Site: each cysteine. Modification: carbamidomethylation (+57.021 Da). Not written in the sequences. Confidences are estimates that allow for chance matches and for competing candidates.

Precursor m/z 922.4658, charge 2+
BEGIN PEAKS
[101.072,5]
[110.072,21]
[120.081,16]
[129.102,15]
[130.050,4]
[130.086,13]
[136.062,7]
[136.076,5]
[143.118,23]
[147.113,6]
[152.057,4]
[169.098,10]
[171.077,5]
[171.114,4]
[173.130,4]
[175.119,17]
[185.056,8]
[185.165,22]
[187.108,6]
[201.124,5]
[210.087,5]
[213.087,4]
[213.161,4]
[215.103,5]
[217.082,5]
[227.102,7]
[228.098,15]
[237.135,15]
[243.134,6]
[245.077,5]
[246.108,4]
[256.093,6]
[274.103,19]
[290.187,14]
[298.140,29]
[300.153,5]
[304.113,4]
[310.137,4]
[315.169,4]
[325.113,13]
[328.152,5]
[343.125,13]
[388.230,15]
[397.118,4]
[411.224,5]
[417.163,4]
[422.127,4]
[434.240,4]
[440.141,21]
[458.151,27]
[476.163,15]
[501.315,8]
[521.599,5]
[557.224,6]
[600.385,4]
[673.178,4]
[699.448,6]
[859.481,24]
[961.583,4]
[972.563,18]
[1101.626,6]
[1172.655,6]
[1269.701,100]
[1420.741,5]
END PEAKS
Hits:
1. DGTSDVPAEICVVIGGVR, probability 0.99
Modifications: only the fixed ones
Elemental formula: C77H130N22O28S
Mass error: +1.3 ppm
Protein match: Zinc finger protein 618 (ZNF618, Q5T7W0)
Residues: 90-107
Organism: Homo sapiens
Residues whose order the peaks leave open: D1-T3, S4-D5, A8-E9, G15-V17
Peak annotations:
BEGIN PEAKS
[101.072,5] ?
[110.072,21] ?
[120.081,16] ?
[129.102,15] ?
[130.050,4] ?
[130.086,13] ?
[136.062,7] ?
[136.076,5] ?
[143.118,23] internal IG-CO
[147.113,6] ?
[152.057,4] ?
[169.098,10] internal PA
[171.077,5] ?
[171.114,4] internal IG
[173.130,4] ?
[175.119,17] y1
[185.056,8] ?
[185.165,22] internal VI-CO
[187.108,6] internal DV-CO
[201.124,5] ?
[210.087,5] ?
[213.087,4] ?
[213.161,4] internal VI
[215.103,5] internal DV
[217.082,5] ?
[227.102,7] ?
[228.098,15] ?
[237.135,15] ?
[243.134,6] internal EI
[245.077,5] ?
[246.108,4] a3
[256.093,6] b3-H2O
[274.103,19] b3
[290.187,14] ?
[298.140,29] internal PAE
[300.153,5] ?
[304.113,4] internal TSD
[310.137,4] ?
[315.169,4] ?
[325.113,13] ?
[328.152,5] ?
[343.125,13] b4-H2O
[388.230,15] y4
[397.118,4] ?
[411.224,5] internal PAEI
[417.163,4] ?
[422.127,4] ?
[434.240,4] ?
[440.141,21] ?
[458.151,27] b5-H2O
[476.163,15] b5
[501.315,8] y5
[521.599,5] ?
[557.224,6] b6-H2O
[600.385,4] y6
[673.178,4] ?
[699.448,6] y7
[859.481,24] y8
[961.583,4] ?
[972.563,18] y9
[1101.626,6] ?
[1172.655,6] y11
[1269.701,100] y12
[1420.741,5] ?
END PEAKS

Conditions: The sample originates from Homo sapiens. Conditions of this sample: strain: HUVEC (primary human umbilical vein endothelial cells); material: endothelial cells; treatment: interleukin 1-beta; extract: nuclear protein fraction; method: label-free DDA, Q Exactive. Protease for the digest: trypsin. The method of fragmentation was HCD.